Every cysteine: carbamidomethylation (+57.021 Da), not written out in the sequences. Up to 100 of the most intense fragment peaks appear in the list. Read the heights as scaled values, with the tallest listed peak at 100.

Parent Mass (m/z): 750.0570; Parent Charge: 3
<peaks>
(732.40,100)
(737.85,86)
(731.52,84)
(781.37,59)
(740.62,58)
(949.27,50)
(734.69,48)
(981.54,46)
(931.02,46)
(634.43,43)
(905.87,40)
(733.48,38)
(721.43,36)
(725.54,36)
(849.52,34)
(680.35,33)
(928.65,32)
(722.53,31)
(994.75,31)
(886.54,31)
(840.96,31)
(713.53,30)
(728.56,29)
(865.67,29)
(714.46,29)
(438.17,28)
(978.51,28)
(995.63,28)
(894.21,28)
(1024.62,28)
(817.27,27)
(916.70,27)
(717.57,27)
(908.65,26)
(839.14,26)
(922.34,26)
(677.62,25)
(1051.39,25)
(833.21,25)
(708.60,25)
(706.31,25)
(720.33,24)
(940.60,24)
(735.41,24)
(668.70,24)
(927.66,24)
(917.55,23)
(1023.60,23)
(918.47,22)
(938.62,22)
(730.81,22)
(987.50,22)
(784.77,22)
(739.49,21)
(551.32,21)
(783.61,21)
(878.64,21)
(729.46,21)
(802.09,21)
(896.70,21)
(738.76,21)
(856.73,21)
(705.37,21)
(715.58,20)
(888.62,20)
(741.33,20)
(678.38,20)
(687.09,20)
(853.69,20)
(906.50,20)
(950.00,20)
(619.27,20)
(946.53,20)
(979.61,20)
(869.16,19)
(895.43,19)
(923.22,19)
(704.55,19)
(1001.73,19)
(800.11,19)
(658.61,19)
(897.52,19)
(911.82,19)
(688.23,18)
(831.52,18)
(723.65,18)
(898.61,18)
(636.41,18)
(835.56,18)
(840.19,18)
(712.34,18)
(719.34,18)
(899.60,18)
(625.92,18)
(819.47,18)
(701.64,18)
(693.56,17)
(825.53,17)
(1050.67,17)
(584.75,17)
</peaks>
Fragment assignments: 781.37 (y7), 949.27 (b17^2), 734.69 (b13^2), 981.54 (y9), 634.43 (b11^2), 905.87 (b16^2), 849.52 (b15^2), 680.35 (y6), 438.17 (y4), 938.62 (b8), 551.32 (y5), 712.34 (b6 or y13^2), 825.53 (y15^2 or b7), 584.75 (b10^2)
Hits:
1. AQDFHIILDDVSITELSFGK (confidence 99%)
PTMs: none
Chemical formula: C102H158N24O33
Precursor error: +3.0 ppm
Intensity explained: 18%
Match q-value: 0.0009
Organism: Magallana gigas
Residues whose order the peaks leave open: A1-L8, S12-I13, F18-K20

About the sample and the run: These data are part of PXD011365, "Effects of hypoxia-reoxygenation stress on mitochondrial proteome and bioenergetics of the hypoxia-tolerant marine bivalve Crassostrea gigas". Organism: Magallana gigas. Digestion protease: trypsin. Fragment m/z values are accurate only to about 0.5.